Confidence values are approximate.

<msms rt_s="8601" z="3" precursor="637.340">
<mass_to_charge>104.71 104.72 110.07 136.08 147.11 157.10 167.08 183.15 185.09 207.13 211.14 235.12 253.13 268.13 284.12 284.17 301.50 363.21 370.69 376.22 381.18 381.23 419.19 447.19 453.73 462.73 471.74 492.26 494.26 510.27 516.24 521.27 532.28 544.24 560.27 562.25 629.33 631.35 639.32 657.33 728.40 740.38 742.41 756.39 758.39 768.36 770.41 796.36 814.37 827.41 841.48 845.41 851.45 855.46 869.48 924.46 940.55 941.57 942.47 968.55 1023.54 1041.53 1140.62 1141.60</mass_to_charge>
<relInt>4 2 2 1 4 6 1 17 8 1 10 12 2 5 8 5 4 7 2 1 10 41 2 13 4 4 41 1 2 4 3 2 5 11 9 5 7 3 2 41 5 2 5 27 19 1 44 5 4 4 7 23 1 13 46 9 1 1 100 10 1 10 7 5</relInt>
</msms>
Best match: LPPGEYIVVPSTFEPHK (prob. 0.55) / LPPGEYVLVPSTFEPHK (prob. 0.40)
Observed mass: 1908.998 Da
Ions assigned for the first candidate:
- 147.11: y1 +K
- 284.17: y2 +H
- 381.23: y3 +P
- 510.27: y4 +E
- 758.39: y6 +TF
- 845.41: y7 +S
- 942.47: y8 +P
- 471.74: y8++
- 1041.53: y9 +V
- 521.27: y9++
- 211.14: b2 +LP
- 494.26: b5 +PGE
- 657.33: b6 +Y
- 770.41: b7 +I
- 869.48: b8 +V
- 968.55: b9 +V
- 363.21: y3-H2O
- 492.26: y4-H2O
- 370.69: y6-H2O++
- 827.41: y7-H2O
- 924.46: y8-H2O
- 462.73: y8-H2O++
- 1023.54: y9-H2O
- 639.32: b6-H2O
- 183.15: a2
- 629.33: a6
- 742.41: a7
- 841.48: a8
- 940.55: a9
- 157.10: internal PS-CO
- 167.08: internal PS-H2O
- 185.09: internal PS
- 207.13: internal PH-CO
- 235.12: internal PH
- 284.12: internal PGE
- 376.22: internal YIV
- 381.18: internal PPGE
- 447.19: internal PGEY
- 544.24: internal PPGEY
- 560.27: internal PGEYI
- 562.25: internal PSTFE
- 110.07: immonium H
- 136.08: immonium Y

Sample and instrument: Experimental condition: organism: Gallus gallus; fraction: high-pH fraction 7. The protein sample was treated with trypsin for digestion. Instrument and fragmentation method: Q Exactive, HCD.